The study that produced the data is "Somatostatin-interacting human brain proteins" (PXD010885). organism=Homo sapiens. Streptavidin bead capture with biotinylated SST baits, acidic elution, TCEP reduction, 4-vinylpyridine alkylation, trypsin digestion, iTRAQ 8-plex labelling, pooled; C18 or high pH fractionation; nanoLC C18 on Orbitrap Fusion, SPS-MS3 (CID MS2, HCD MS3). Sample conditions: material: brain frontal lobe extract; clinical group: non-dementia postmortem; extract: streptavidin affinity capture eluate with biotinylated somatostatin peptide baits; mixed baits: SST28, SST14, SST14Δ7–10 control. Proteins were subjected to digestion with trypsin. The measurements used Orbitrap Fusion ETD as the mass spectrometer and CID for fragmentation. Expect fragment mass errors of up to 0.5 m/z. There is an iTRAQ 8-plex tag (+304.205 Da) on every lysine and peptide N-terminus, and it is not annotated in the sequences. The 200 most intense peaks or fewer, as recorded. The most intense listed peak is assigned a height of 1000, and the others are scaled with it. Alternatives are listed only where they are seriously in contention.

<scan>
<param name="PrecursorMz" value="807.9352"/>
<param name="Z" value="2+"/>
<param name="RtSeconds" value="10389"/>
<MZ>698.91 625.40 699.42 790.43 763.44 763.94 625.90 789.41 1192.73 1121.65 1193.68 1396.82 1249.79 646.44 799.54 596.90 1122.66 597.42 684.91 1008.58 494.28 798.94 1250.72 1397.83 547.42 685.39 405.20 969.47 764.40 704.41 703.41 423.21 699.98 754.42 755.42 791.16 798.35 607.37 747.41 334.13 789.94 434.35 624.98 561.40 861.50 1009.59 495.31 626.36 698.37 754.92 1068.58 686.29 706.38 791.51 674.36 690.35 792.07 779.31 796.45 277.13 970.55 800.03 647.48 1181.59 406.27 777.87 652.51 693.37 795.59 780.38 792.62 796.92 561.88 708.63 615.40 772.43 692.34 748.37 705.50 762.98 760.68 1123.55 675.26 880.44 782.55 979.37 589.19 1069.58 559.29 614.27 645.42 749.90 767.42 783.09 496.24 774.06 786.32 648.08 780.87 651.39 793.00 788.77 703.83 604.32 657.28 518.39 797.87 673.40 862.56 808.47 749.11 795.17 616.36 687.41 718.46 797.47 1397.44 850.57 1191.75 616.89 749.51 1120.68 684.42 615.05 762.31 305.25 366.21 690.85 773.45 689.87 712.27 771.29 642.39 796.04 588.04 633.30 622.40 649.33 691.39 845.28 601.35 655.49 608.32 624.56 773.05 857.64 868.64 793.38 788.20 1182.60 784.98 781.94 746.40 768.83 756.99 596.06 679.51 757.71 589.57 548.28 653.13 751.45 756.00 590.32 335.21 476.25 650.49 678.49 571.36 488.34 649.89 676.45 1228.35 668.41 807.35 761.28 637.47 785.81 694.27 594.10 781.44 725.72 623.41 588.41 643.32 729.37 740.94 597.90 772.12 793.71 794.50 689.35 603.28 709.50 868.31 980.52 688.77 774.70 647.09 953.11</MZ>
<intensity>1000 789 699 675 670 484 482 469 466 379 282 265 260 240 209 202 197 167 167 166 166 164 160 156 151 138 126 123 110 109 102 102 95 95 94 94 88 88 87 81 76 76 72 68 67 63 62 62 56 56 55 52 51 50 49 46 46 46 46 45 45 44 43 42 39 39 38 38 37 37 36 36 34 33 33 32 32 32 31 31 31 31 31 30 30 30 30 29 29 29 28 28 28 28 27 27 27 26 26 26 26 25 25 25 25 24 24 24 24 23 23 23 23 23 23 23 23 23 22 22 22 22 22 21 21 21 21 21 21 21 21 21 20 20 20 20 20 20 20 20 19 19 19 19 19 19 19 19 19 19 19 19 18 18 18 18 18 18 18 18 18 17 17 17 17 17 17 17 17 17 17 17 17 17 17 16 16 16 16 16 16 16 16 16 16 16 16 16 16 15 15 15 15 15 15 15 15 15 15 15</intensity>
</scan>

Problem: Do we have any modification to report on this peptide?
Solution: No, none to report.

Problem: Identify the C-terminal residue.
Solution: Alanine [A].

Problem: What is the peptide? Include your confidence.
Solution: EIVTNFLAGFEA
Match probability: 99%

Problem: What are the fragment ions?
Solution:
y_3	366.21
y_4-H2O	405.20
y_4	423.21
b_1	434.35
y_5	494.28
y_5 isotope	495.31
b_2	547.42
b_2 isotope	548.28
y_6	607.37
y_6 isotope	608.32
b_3	646.44
b_4	747.41
b_4 isotope	748.37
y_7	754.42
p-H2O++	798.94
b_5	861.50
b_5 isotope	862.56
y_9	969.47
y_9 isotope	970.55
b_6	1008.58
b_6 isotope	1009.59
y_10	1068.58
y_10 isotope	1069.58
b_7	1121.65
b_7 isotope	1122.66
y_11	1181.59
y_11 isotope	1182.60
b_8	1192.73
b_8 isotope	1193.68
b_9	1249.79
b_9 isotope	1250.72
b_10	1396.82

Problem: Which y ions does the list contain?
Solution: y3, y4, y5, y6, y7, y9, y10 and y11.

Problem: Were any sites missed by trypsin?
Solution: There are none.

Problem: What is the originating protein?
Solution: ATP synthase F(1) complex subunit alpha, mitochondrial (ATP5F1A, P25705), residues 542 to 553.

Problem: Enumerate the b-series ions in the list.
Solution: b1, b2, b3, b4, b5, b6, b7, b8, b9 and b10.